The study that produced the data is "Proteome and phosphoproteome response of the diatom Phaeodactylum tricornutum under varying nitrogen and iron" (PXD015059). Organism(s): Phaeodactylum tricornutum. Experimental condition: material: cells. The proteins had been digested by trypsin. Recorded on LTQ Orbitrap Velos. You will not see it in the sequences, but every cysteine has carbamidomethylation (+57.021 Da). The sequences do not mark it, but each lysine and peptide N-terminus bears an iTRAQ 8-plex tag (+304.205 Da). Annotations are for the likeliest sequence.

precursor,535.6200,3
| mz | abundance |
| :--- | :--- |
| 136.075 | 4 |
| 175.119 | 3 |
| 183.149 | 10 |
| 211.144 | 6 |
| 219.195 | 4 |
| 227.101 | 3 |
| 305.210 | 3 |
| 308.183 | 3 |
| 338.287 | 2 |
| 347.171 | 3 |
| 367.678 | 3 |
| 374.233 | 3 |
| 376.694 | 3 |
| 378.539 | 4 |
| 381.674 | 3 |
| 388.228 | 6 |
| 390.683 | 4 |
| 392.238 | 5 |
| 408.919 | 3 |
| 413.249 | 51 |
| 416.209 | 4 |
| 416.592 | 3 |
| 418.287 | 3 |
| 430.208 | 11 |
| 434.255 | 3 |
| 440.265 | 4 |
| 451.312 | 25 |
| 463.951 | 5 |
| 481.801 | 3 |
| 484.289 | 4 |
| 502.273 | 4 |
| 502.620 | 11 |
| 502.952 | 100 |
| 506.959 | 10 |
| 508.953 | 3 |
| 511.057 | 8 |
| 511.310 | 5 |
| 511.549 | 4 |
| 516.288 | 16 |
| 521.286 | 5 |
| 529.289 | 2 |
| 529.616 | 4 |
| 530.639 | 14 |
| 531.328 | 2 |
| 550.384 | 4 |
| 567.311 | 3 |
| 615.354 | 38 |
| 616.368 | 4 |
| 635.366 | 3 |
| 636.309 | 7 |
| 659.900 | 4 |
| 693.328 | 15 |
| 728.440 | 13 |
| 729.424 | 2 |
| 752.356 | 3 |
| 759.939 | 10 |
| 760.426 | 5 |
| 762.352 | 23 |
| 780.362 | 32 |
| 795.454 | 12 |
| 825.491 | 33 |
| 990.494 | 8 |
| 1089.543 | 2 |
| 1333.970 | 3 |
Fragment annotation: y1 (175.119) | int. PI-CO (183.149) | int. PI (211.144) | intact tag (305.210) | y5++ (308.183) | y3 (388.228) | b1 (392.238) | y7++ (413.249) | y4 (516.288) | b2 (521.286) | prec-H2O+++ (529.616) | y5 (615.354) | b3 (636.309) | b4 (693.328) | y6 (728.440) | b5-H2O (762.352) | b5 (780.362) | y7 (825.491) | b7 (990.494)
First choice: SEDGSPIVQNVR
Reliability: 99%
Mods: only the fixed ones | Precursor mass error: -5.7 ppm | Share of listed intensity explained: 47% | Bonds covered: 10 of 11 | Protein: Acetyl-coa carboxylase (ACC1, B7G7S4) | Position in protein: 1321-1332 | Protein's organism: Phaeodactylum tricornutum | Measured neutral mass: 1603.838 Da | Order taken from the database: N10-V11